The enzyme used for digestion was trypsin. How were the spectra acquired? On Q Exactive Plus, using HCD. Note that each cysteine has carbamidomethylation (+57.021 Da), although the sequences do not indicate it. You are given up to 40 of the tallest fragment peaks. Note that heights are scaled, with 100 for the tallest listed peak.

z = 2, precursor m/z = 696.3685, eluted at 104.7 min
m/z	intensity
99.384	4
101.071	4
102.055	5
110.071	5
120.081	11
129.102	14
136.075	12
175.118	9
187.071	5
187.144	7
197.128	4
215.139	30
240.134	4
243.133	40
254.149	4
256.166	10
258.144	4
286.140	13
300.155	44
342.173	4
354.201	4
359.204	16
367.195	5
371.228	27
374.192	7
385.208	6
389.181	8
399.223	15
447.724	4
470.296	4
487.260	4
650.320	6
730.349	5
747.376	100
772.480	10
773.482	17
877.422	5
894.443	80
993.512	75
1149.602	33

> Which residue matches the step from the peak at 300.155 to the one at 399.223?
Subtraction gives 99.068, which matches the residue mass of valine (V) (99.068).

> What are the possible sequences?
{"LEGVVFPYQPSR": "99%"}

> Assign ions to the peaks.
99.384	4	unknown
101.071	4	Imm-Q
102.055	5	Imm-E
110.071	5	unknown
120.081	11	Imm-F
129.102	14	unknown
136.075	12	Imm-Y
175.118	9	y1
187.071	5	internal EG
187.144	7	unknown
197.128	4	unknown
215.139	30	a2
240.134	4	unknown
243.133	40	b2
254.149	4	unknown
256.166	10	internal GVV
258.144	4	unknown
286.140	13	internal EGV
300.155	44	b3
342.173	4	y3-NH3
354.201	4	unknown
359.204	16	y3
367.195	5	unknown
371.228	27	a4
374.192	7	y6^2
385.208	6	internal EGVV
389.181	8	internal PYQ
399.223	15	b4
447.724	4	y7^2
470.296	4	unknown
487.260	4	y4
650.320	6	y5
730.349	5	y6-NH3
747.376	100	y6
772.480	10	unknown
773.482	17	unknown
877.422	5	y7-NH3
894.443	80	y7
993.512	75	y8
1149.602	33	y10

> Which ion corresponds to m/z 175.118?
Assignment for m/z 175.118: y1, i.e. the last residue (R), charge 1+.

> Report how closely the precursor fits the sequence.
That is an error of -1.5 ppm, since the calculated m/z is 696.3695.